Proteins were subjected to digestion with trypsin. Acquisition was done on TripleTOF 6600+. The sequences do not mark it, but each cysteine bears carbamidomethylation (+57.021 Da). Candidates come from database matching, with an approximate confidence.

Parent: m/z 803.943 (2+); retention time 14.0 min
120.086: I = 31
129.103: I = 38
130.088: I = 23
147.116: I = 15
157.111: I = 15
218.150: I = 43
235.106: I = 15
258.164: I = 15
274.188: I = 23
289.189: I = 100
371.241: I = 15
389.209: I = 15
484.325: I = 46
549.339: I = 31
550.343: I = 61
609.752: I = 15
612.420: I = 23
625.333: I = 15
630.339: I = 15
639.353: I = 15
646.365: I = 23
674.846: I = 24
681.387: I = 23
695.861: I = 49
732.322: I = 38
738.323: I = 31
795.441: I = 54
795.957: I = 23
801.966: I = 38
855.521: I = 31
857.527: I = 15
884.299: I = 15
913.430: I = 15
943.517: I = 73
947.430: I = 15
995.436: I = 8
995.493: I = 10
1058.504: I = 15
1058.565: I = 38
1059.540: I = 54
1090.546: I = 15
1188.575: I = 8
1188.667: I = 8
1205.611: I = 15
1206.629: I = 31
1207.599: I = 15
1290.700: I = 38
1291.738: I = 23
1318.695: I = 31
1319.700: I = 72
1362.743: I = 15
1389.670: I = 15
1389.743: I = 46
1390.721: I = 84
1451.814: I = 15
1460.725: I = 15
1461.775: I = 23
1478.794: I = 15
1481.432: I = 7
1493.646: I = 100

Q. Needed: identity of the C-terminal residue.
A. Residue: lysine (K).

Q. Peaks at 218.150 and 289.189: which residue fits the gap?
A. The residue matching the gap of 71.039 is alanine (A), residue mass 71.037.

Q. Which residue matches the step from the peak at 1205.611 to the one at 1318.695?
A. A difference of 113.084 is observed; it matches leucine or isoleucine (L/I), residue mass 113.084.

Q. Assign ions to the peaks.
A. 218.15 = y2+ +AK, 289.19 = y3+ +A, 549.34 = y5+ +FI, 371.24 = b3+ +RTI, 484.33 = b4+ +I, 612.42 = b5+ +K, 943.52 = b8+ +ESD, 1058.57 = b9+ +D, 1205.61 = b10+ +F, 1318.70 = b11+ +I, 1389.74 = b12+ +A, 129.10 = y1-H2O+, 130.09 = y1-NH3+, 646.37 = y6-H2O+, 1188.58 = b10-NH3+, 1290.70 = a11+, 795.44 = precursor-NH3++

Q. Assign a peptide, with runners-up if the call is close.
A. RTIIKESDDFIAAK (almost certain, 99%)

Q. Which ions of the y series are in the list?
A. y2, y3 and y5.

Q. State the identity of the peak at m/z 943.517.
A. The ion b8+ accounts for m/z 943.517: the first 8 residues (RTIIKESD), charge 1+.

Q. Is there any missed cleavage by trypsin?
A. Cleavage did not occur after R1 and K5; the total is 2.

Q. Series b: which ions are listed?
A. b3, b4, b5, b8, b9, b10, b11 and b12.